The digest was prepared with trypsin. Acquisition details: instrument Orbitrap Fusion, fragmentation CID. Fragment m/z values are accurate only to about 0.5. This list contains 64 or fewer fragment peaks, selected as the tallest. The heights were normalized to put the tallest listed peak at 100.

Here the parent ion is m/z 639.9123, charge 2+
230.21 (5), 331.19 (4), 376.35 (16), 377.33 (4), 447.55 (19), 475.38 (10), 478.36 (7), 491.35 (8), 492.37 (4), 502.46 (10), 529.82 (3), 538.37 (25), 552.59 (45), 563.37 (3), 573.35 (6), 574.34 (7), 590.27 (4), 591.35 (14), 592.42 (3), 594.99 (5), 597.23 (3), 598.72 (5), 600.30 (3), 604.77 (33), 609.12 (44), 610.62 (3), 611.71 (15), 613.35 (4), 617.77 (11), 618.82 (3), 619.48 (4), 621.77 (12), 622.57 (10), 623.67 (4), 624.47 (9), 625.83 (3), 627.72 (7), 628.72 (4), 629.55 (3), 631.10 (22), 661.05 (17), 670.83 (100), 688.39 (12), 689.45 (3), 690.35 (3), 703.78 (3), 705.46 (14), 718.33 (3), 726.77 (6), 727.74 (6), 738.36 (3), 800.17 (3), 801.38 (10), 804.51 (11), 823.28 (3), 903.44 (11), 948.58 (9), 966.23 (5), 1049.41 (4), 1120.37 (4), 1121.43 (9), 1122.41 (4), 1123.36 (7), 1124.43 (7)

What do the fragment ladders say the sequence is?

With a charge of 2+, the precursor at m/z 639.9123 amounts to 1277.810 Da as a neutral molecule.

y ladder as read from the C-terminus, with water plus a proton (19.018) as the base:
y1 376.35: +357.33 = K(+229.16)
y2 475.38: +99.03 = V
y3 574.34: +98.96 = V
y4 688.39: +114.05 = N
y5 801.38: +112.99 = L/I
y6 948.58: +147.20 = F
MH+ - last y ion: 330.24 = T with the terminal +229.16

b series, N-terminal residue first, counted from a proton (1.007):
b1 331.19: +330.18 = T with the terminal +229.16
b2 478.36: +147.17 = F
b3 591.35: +112.99 = L/I
b4 705.46: +114.11 = N
b5 804.51: +99.05 = V
b6 903.44: +98.93 = V
Step from the final b ion to the whole peptide (MH+ - H2O): 357.37 = K(+229.16)

Peptide match [TMT6plex]-TFINVVK[TMT6plex]; calc. mass 1277.811 Da. The masses do not tell L from I, so that choice is not read from the ladders.

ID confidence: 99%
Peak annotations:
631.10: parent-H2O^2
376.35: y1
591.35: b3
705.46: b4
688.39: y4
804.51: b5
903.44: b6
475.38: y2
801.38: y5
948.58: y6
574.34: y3
478.36: b2
573.35: b3-H2O
331.19: b1
377.33: y1+i
689.45: y4+i
563.37: a3
592.42: b3+i